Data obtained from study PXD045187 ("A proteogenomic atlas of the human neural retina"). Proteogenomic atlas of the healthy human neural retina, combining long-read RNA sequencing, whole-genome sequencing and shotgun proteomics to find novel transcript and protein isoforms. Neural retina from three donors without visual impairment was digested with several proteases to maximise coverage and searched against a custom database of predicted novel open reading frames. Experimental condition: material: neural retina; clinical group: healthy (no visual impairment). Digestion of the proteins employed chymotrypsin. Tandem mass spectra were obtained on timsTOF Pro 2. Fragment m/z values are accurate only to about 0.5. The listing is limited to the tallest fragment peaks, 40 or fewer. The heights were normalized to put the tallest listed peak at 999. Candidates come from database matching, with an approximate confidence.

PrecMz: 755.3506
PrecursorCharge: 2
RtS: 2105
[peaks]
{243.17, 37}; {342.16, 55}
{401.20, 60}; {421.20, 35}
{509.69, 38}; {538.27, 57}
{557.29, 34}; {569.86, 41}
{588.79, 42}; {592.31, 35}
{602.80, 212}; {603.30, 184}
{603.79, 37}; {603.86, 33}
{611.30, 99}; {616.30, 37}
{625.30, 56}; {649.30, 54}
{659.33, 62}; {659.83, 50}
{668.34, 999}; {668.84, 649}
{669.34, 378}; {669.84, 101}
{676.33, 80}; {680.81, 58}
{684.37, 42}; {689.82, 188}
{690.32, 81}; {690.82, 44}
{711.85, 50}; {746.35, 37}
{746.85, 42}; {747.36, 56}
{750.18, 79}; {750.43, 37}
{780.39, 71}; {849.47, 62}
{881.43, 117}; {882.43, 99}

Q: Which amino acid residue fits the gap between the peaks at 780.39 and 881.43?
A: A difference of 101.04 is observed; it matches threonine (T), residue mass 101.05.

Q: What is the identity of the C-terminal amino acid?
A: Leucine or isoleucine (L/I).

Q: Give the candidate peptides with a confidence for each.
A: SSPEDLTKDFEEL, probability 0.99

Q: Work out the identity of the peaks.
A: 668.34: y11 2+, 689.82: b12 2+, 881.43: y7, 611.30: b6-H2O, 780.39: y6, 401.20: b4, 711.85: y12 2+, 243.17: y2-H2O

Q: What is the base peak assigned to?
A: m/z 668.34 is labelled y11 2+, which refers to the last 11 residues (PEDLTKDFEEL), charge 2+.

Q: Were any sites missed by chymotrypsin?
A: Missed cleavage count: 2; located after L6 and F10.